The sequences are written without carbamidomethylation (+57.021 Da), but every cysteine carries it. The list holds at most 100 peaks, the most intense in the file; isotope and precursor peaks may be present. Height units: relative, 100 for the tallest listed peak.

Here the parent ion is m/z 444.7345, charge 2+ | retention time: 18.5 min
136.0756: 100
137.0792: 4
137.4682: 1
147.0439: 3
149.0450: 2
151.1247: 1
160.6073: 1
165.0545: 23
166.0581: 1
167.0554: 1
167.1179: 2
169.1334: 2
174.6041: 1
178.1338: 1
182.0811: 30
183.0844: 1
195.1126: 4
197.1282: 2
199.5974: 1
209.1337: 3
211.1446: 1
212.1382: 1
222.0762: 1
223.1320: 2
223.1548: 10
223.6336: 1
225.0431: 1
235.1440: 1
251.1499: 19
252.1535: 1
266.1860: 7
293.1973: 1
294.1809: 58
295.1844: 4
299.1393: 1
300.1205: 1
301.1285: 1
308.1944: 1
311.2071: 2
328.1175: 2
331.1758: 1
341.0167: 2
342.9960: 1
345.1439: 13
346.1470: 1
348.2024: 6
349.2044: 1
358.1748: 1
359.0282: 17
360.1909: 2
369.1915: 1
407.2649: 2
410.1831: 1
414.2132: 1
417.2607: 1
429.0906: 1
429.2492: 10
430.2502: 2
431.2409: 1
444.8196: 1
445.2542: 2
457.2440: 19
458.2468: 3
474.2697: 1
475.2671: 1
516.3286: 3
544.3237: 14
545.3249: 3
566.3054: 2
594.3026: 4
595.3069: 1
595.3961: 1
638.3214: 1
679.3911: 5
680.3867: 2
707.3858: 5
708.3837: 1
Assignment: HLPPVYY, probability 99%
Mods: none
Molecular formula: C45H61N9O10
Calculated mass: 887.4541 Da
Intensity explained: 76%
From protein: ADAMTS-like protein 2 (Adamtsl2, Q7TSK7)
Position in protein: 338-344
Species: Mus musculus
Observed mass: 887.454 Da
Order not shown by the fragments: H1-L2
Annotated peaks:
m/z 182.08: y(1)
m/z 345.14: y(2)
m/z 638.32: y(5)
m/z 251.15: b(2)
m/z 348.20: b(3)
m/z 223.13: b(4) 2+
m/z 544.32: b(5)
m/z 707.39: b(6)
m/z 223.15: a(2)
m/z 516.33: a(5)
m/z 679.39: a(6)
m/z 167.12: internal PP-CO
m/z 169.13: internal PV-CO
m/z 195.11: internal PP
m/z 197.13: internal PV
m/z 211.14: internal LP
m/z 294.18: internal PPV
m/z 308.19: internal LPP
m/z 360.19: internal PVY
m/z 407.26: internal LPPV
m/z 457.24: internal PPVY
m/z 136.08: Imm-Y
m/z 137.08: Imm-Y 13C
m/z 183.08: y(1) 13C
m/z 223.63: b(4) 2+ 13C
m/z 252.15: b(2) 13C
m/z 295.18: internal PPV 13C
m/z 346.15: y(2) 13C
m/z 349.20: b(3) 13C
m/z 458.25: internal PPVY 13C
m/z 545.32: b(5) 13C
m/z 708.38: b(6) 13C

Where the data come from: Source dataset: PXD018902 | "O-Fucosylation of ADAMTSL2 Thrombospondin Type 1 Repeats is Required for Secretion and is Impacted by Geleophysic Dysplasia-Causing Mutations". Species: Mus musculus. Recorded for this sample: strain: HEK293T (expression host); material: purified recombinant ADAMTSL2-Myc-6xHis protein. Cleaved with chymotrypsin. MS2 spectra: HCD, acquired on Q Exactive.